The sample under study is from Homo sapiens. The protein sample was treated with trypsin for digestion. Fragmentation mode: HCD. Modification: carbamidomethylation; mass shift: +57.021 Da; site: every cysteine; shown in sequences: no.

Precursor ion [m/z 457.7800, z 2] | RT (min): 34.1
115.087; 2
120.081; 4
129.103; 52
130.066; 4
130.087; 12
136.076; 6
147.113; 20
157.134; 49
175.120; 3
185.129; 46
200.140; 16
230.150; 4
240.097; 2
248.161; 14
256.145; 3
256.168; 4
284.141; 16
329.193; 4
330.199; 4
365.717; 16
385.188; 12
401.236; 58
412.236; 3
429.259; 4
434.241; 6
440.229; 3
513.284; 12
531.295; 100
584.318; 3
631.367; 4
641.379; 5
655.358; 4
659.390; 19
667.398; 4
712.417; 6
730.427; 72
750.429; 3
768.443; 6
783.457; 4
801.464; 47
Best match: LAAKPWTK, probability 0.50 or LAAKWPTK, probability 0.25
Labelled peaks for the first candidate:
- y4, 531.30
- y6, 730.43
- y7^2, 401.24
- y1-H2O, 129.10
- a2, 157.13
- y7, 801.46
- b2, 185.13
- y1, 147.11
- y5, 659.39
- int. AK, 200.14
- y6^2, 365.72
- int. PW, 284.14
- y2, 248.16
- y4-H2O, 513.28
- y1-NH3, 130.09
- int. PWT, 385.19
- y6-H2O, 712.42
- b7, 768.44
- y3, 434.24
- y5-H2O, 641.38
- y2-H2O, 230.15
- b3, 256.17
- y5^2, 330.20
- y7-H2O, 783.46
- b6, 667.40
- int. PW-CO, 256.15
- int. KPW, 412.24
- b7-H2O, 750.43